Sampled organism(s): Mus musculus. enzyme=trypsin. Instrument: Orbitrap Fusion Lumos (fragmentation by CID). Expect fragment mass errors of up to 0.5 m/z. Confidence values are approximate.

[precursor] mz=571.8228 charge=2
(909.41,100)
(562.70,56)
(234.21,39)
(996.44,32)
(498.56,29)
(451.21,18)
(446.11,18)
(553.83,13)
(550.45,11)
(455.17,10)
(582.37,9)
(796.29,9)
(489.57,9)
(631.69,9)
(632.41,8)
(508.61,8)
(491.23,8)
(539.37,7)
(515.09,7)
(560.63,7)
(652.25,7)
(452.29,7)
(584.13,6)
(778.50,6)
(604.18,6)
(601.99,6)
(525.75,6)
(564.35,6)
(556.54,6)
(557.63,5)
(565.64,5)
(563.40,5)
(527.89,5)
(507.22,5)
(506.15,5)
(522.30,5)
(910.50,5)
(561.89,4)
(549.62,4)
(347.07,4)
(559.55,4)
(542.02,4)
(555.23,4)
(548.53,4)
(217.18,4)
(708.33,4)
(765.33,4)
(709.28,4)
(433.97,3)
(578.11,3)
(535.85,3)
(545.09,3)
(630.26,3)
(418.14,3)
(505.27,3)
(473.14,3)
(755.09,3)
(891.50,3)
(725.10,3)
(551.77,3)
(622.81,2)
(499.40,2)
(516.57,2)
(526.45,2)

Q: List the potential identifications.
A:
1) [TMTpro]-SFLGSISQ [0.99]

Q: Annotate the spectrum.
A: 909.41 (b6), 562.70 (precursor-18^2), 234.21 (y2), 996.44 (b7), 796.29 (b5), 491.23 (y5), 652.25 (b3), 604.18 (y6), 910.50 (b6+i), 347.07 (y3), 473.14 (y5-18), 891.50 (b6-18)

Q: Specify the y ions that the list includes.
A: y2, y3, y5 and y6.

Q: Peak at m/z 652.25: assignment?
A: Ion b3 is the peak at m/z 652.25: the first 3 residues (SFL), charge 1+.